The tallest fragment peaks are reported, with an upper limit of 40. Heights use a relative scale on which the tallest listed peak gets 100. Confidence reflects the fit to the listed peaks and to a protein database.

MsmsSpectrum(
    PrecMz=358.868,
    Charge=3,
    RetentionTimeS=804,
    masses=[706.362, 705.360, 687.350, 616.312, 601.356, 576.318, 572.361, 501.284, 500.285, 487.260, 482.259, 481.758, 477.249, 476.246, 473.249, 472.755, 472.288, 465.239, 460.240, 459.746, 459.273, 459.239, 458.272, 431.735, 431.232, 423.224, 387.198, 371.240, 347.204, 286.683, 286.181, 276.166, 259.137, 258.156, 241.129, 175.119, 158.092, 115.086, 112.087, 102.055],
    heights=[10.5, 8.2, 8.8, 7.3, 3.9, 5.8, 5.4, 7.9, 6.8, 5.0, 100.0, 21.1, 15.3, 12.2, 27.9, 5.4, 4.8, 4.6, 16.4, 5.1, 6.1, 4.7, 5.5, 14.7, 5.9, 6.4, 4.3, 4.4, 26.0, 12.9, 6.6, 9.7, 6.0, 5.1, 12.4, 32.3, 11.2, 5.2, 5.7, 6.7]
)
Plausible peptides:
1) LTREVEATR: very high, 99%
Modifications: none
Chemical formula: C44H79N15O16
Intensity explained: 29%
Bonds covered: 6 of 8
Order taken from the database: L1-R3
Assigned peaks: 175.119 = y1 +R, 276.166 = y2 +T, 347.204 = y3 +A, 476.246 = y4 +E, 371.240 = b3 +LTR, 500.285 = b4 +E, 158.092 = y1-NH3, 258.156 = y2-H2O, 259.137 = y2-NH3, 472.288 = a4, 387.198 = internal TRE, 102.055 = Imm-E, 112.087 = Imm-R-NH3

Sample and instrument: Conditions of this sample: run type: standard. MS/MS fragmentation: HCD. The sample consists of synthetic peptides.